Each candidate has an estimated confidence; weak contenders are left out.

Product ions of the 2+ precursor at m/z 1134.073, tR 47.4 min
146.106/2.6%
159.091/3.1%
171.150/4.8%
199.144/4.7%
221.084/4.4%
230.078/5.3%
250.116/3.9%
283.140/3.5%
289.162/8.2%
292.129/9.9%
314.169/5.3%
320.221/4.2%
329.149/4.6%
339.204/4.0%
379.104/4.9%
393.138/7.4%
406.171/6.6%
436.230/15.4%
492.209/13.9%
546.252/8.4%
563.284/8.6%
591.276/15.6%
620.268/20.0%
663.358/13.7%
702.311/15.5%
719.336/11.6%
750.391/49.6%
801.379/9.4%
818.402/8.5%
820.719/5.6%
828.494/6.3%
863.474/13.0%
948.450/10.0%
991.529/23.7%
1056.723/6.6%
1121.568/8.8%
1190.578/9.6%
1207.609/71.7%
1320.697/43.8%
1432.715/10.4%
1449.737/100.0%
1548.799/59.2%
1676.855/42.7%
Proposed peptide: VVDNYQVELSEQISNLFNR
How sure: firm, 99%
Modifications: none
Calculated monoisotopic mass: 2266.1230 Da
Cleavages seen: 13 of 18
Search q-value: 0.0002
Measured neutral mass: 2266.131 Da
Peak identities: {"171.150": "a2", "199.144": "b2", "230.078": "DN internal", "289.162": "y2", "292.129": "YQ internal", "314.169": "b3", "393.138": "DNY internal", "406.171": "NYQ internal", "436.230": "y3", "492.209": "VDNY internal", "563.284": "a5", "591.276": "b5", "663.358": "y5", "702.311": "b6-NH3", "719.336": "b6", "750.391": "y6", "801.379": "b7-NH3", "818.402": "b7", "863.474": "y7", "991.529": "y8", "1190.578": "y10-NH3", "1207.609": "y10", "1320.697": "y11", "1432.715": "y12-NH3", "1449.737": "y12", "1548.799": "y13", "1676.855": "y14"}

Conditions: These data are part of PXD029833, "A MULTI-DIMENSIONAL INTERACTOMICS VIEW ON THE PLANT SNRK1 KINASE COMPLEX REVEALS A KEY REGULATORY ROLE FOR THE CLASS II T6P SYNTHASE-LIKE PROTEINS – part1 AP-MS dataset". Derived from Arabidopsis thaliana. Proteolysis was carried out with trypsin.